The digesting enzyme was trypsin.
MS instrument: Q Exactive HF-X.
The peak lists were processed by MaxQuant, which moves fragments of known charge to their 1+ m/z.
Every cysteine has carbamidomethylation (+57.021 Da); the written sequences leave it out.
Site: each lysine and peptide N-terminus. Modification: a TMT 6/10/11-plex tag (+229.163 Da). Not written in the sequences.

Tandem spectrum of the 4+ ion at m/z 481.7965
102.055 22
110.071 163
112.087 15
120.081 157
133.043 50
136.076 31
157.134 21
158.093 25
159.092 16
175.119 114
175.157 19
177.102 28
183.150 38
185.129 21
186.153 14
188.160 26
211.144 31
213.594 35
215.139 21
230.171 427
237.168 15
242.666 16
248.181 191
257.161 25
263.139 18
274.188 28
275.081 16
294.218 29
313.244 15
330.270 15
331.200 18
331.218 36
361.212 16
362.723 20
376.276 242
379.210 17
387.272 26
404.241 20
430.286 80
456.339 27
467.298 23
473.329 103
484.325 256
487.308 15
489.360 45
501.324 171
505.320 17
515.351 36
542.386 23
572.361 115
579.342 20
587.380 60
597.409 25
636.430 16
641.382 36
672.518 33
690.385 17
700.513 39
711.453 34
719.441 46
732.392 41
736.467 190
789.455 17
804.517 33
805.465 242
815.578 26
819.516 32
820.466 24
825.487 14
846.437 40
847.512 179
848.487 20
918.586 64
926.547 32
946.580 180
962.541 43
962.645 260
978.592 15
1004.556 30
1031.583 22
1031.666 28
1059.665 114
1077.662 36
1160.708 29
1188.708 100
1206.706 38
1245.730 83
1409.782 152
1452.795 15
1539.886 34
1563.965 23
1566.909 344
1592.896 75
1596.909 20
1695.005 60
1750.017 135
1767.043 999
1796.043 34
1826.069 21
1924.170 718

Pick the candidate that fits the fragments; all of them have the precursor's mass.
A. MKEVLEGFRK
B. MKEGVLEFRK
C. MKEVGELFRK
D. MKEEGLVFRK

A, peptide MKEVLEGFRK. b and y ions with a match: 12 for A, 7 for B, 9 for C and 7 for D.

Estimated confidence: 99%
Fragment matches:
mz,ion
102.055,immonium E
112.087,immonium R-NH3
120.081,immonium F
230.171,tag ion
361.212,b1
376.276,y1
515.351,y2-NH3
719.441,y4-NH3
736.467,y4
819.516,a3
847.512,b3
848.487,y5-NH3
918.586,a4
946.580,b4
978.592,y6
1031.666,a5
1059.665,b5
1077.662,y7
1160.708,a6
1188.708,b6
1206.706,y8
1245.730,b7
1563.965,y9
1924.170,prec